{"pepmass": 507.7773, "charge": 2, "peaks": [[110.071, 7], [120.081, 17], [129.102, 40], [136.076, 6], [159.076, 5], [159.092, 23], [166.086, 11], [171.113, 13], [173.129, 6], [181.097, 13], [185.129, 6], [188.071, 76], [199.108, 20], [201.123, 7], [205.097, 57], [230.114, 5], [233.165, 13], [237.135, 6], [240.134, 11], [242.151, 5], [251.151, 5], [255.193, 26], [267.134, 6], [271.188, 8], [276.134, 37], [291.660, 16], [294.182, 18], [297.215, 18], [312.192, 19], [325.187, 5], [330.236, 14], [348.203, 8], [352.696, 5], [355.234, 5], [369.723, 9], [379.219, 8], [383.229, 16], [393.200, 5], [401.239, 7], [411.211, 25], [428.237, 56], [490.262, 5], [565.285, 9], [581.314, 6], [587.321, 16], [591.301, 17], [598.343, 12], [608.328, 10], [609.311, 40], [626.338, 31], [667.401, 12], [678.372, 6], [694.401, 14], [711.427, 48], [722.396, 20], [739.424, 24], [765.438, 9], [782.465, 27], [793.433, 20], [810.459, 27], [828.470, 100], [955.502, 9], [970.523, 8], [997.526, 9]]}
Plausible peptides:
- RRDPTIAW (0.99)
PTMs: none
Elemental formula: C45H71N15O12
Precursor error: -0.6 ppm
Matched intensity: 47%
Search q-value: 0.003
Cleavage: one end was not made by the enzyme
Residues whose order the peaks leave open: R1-D3
Matched peaks: 159.092 [imm(W)]; 205.097 [y1]; 276.134 [y2]; 294.182 [int. PTI-H2O]; 312.192 [int. PTI]; 383.229 [int. PTIA]; 411.211 [b3-NH3]; 428.237 [b3]; 490.262 [y4]; 587.321 [y5]; 598.343 [a5]; 608.328 [b5-H2O]; 609.311 [b5-NH3]; 626.338 [b5]; 711.427 [a6]; 722.396 [b6-NH3]; 739.424 [b6]; 782.465 [a7]; 793.433 [b7-NH3]; 810.459 [b7]

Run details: Species of origin: Caenorhabditis elegans. Recorded for this sample: strain: syp-4::ha(ie29); gfp::cosa-1(meIs8); genotype: HA-tagged SYP-4, GFP-tagged COSA-1; material: meiotic nuclei from germline; time: young adult (48 hours after L1); medium: peptone-enriched nematode growth medium with E. coli OP50; treatment: bait: anti-HA antibody (SYP-4::HA); extract: anti-HA immunoprecipitation, in-gel digestion. enzyme=chymotrypsin.